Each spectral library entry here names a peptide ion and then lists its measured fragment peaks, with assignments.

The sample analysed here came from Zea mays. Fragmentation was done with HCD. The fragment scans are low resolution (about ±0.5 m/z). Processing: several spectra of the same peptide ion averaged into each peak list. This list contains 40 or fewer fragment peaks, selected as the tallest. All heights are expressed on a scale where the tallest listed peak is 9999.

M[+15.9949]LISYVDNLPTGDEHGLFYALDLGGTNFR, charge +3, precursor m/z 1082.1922
(136.0 1490)
(169.2 2785)
(197.2 1427)
(233.2 7309) a2
(261.2 6122) b2
(282.3 1378)
(310.4 2619)
(374.3 6987) b3
(375.3 1726) b3 13C
(651.4 2317) y6
(764.5 5756) y7
(765.5 3271) y7 13C
(879.5 2114) y8
(880.5 1579)
(992.6 2053) y9
(993.6 1212) y9 13C
(1063.6 2551) y10
(1064.7 1783) y10 13C
(1090.9 9999) y20++
(1091.8 6557)
(1147.4 1798) y21++
(1148.3 1467)
(1204.9 2656)
(1226.7 2325) y11
(1227.7 2157) y11 13C
(1262.0 1975) y23++
(1262.8 3112)
(1275.8 1368)
(1311.5 2223) y24++
(1312.3 2474)
(1373.8 2030) y12
(1374.8 2466)
(1393.9 1340)
(1428.0 1271)
(1437.0 4877)
(1437.8 2043)
(1493.5 1354)
(1543.9 1896) y14
(1545.0 2942)
(1545.9 1393)
Certainty: 99%

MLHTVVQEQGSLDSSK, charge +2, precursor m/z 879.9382
(129.3 5654)
(147.1 2646) y1
(173.2 5478)
(201.2 2197)
(239.1 4033)
(321.3 5087) y3
(364.3 2411) b3-H2O
(382.3 7358) b3
(436.3 3794) y4
(437.2 2668)
(465.4 2971) b4-H2O
(483.2 4458) b4
(484.1 2585)
(564.4 5703) b5-H2O
(582.5 3191) b5
(606.9 2646)
(681.6 2402) b6
(693.5 4292) y7
(718.3 2759)
(746.5 2356)
(748.7 8461)
(749.5 5854)
(758.2 8276) y14++
(806.2 2272)
(821.5 2395) y8
(862.1 2524)
(871.3 4270) precursor-H2O++
(950.5 2431) y9
(1061.6 3430)
(1062.7 2362)
(1078.6 4780) y10
(1091.6 2479)
(1177.7 9999) y11
(1178.7 3899) y11 13C
(1206.7 4316)
(1207.7 2861)
(1276.7 5043) y12
(1277.7 2627) y12 13C
(1377.9 8637) y13
(1378.8 2944) y13 13C
Certainty: 99%

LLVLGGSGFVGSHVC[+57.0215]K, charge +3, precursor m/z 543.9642
(147.1 2278) y1
(185.2 7738)
(244.1 1120)
(353.3 878)
(496.0 1661) y9++
(541.4 1163)
(567.7 2047) y11++
(573.5 898)
(596.5 6547) y12++
(628.3 627)
(630.4 2071) y5
(758.5 725) y15++
(786.5 9999) y7
(885.6 1792)
(933.6 3137) y8
(970.6 583)
(990.6 4282) y9
(991.6 1112) y9 13C
(1112.6 633)
(1191.6 7319) y12
Certainty: 99%